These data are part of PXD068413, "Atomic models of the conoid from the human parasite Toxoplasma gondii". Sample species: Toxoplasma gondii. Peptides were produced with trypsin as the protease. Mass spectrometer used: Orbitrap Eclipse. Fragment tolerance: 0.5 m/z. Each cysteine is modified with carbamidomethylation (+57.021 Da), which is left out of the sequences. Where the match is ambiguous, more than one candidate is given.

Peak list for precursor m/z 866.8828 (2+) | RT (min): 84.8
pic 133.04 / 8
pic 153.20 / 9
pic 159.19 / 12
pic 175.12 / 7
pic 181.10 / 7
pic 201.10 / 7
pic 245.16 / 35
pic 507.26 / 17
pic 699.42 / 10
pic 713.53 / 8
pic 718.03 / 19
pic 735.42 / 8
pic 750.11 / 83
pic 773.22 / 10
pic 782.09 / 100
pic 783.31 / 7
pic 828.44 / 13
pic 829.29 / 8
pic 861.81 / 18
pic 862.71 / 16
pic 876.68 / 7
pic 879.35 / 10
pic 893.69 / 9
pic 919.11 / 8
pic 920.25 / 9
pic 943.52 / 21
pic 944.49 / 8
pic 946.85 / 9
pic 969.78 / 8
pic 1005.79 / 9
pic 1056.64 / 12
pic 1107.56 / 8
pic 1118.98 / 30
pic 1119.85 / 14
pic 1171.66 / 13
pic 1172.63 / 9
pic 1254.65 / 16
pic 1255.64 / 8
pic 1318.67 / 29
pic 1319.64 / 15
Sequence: GLPM(ox)FDLDEFM(ox)ETR
Reliability: 0.99
PTMs: oxidation on M4 and oxidation on M11
Formula: C75H113N17O26S2
Calculated monoisotopic mass: 1731.7484 Da
Precursor mass error: +1.5 ppm
Explained intensity: 39%
Bonds covered: 8 of 13
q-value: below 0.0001
Taxon: Toxoplasma gondii
Neutral mass: 1731.751 Da
Order taken from the database: G1-L2, P3-M4, F10-T13
Fragment assignments:
pic 133.04 / 8 "n/a"
pic 153.20 / 9 "b2-H2O"
pic 159.19 / 12 "n/a"
pic 175.12 / 7 "y1"
pic 181.10 / 7 "n/a"
pic 201.10 / 7 "n/a"
pic 245.16 / 35 "n/a"
pic 507.26 / 17 "n/a"
pic 699.42 / 10 "y5"
pic 713.53 / 8 "n/a"
pic 718.03 / 19 "n/a"
pic 735.42 / 8 "n/a"
pic 750.11 / 83 "n/a"
pic 773.22 / 10 "n/a"
pic 782.09 / 100 "y12++"
pic 783.31 / 7 "n/a"
pic 828.44 / 13 "y6"
pic 829.29 / 8 "y6 isotope"
pic 861.81 / 18 "n/a"
pic 862.71 / 16 "n/a"
pic 876.68 / 7 "n/a"
pic 879.35 / 10 "n/a"
pic 893.69 / 9 "n/a"
pic 919.11 / 8 "n/a"
pic 920.25 / 9 "n/a"
pic 943.52 / 21 "y7"
pic 944.49 / 8 "y7 isotope"
pic 946.85 / 9 "n/a"
pic 969.78 / 8 "n/a"
pic 1005.79 / 9 "n/a"
pic 1056.64 / 12 "y8"
pic 1107.56 / 8 "n/a"
pic 1118.98 / 30 "n/a"
pic 1119.85 / 14 "n/a"
pic 1171.66 / 13 "y9"
pic 1172.63 / 9 "y9 isotope"
pic 1254.65 / 16 "n/a"
pic 1255.64 / 8 "n/a"
pic 1318.67 / 29 "y10"
pic 1319.64 / 15 "y10 isotope"